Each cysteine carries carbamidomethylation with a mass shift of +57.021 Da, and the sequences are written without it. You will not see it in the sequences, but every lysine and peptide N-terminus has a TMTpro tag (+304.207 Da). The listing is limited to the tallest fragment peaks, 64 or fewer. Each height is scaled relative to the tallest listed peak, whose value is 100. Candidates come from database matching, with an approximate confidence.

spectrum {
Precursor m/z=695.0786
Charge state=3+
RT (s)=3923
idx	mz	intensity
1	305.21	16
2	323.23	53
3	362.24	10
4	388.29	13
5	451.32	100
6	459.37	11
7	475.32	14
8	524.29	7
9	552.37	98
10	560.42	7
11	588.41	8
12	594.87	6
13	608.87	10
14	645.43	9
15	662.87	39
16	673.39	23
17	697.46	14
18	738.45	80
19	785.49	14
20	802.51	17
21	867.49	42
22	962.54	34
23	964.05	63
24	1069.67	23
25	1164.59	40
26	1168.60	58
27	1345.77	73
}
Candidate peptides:
* IRVEPGLFEWTK	moderate, 80%
* IRVEPGIFEWTK	very low, 15%
Precursor neutral mass: 2082.214 Da
Labelled peaks under the best match:
ion	m/z
y1	451.32
y2	552.37
y3	738.45
b9	1345.77
y4	867.49
b7	1069.67
b9++	673.39
b4	802.51
cleaved tag	305.21
b4-NH3	785.49
b8++	608.87

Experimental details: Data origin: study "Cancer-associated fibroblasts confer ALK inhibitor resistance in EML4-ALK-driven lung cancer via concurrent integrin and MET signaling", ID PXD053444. Species of origin: Homo sapiens. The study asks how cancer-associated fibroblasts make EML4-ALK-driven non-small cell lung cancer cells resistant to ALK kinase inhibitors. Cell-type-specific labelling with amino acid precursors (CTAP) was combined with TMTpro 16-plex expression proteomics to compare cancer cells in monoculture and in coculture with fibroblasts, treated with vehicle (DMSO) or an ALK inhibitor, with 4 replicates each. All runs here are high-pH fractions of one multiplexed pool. The sample: run type: fraction series; extract: whole proteome (no phospho-enrichment); tmt channels: vehicle (DMSO) or ALK inhibitor (AL1), monoculture or coculture with fibroblasts, 4 replicates each; fraction: 24. Enzyme used for proteolysis: trypsin. Instrument used: Q Exactive.